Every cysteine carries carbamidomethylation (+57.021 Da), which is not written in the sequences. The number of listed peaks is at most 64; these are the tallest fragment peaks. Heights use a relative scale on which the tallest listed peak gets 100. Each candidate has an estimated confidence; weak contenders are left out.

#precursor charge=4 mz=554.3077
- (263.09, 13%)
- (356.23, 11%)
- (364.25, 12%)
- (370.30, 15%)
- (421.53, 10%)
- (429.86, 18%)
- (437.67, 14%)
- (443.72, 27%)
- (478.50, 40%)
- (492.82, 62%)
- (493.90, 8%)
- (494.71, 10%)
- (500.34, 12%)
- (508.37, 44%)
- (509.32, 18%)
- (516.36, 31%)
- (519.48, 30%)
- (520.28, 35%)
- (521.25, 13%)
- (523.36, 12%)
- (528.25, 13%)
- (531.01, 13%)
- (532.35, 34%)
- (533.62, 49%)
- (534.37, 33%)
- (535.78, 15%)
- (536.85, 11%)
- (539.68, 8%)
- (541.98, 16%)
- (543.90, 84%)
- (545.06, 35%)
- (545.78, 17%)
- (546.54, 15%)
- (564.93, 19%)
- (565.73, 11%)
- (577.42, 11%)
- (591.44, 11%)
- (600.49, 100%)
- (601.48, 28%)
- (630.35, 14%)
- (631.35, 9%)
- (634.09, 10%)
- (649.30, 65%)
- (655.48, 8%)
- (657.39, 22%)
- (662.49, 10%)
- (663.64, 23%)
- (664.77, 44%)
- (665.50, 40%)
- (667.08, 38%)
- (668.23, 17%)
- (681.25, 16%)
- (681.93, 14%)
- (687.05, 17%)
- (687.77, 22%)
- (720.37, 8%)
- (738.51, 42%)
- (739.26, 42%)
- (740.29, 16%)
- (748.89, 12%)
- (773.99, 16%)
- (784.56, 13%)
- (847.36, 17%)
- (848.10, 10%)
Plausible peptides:
1. VHNVAFAFELMLDGGLKKPK (99%)
Modifications: none | Explained intensity: 38% | Bonds covered: 8 of 19 | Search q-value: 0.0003 | Measured neutral mass: 2213.202 Da | Residues the ladder does not order: V1-F6, D13-L16, K17-K20
Assignments:
500.34  y4
478.50  y9(2+)
543.90  y10(2+)
600.49  y11(2+)
664.77  y12(2+)
738.51  y13(2+)
492.82  y13(3+)
773.99  y14(2+)
516.36  y14(3+)
370.30  b7(2+)
508.37  b9(2+)
564.93  b10(2+)
630.35  b11(2+)
687.05  b12(2+)
443.72  b8(2+) or y12(3+)

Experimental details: The proteins were cleaved with trypsin. The data were collected using CID fragmentation. Fragment tolerance: 0.5 m/z.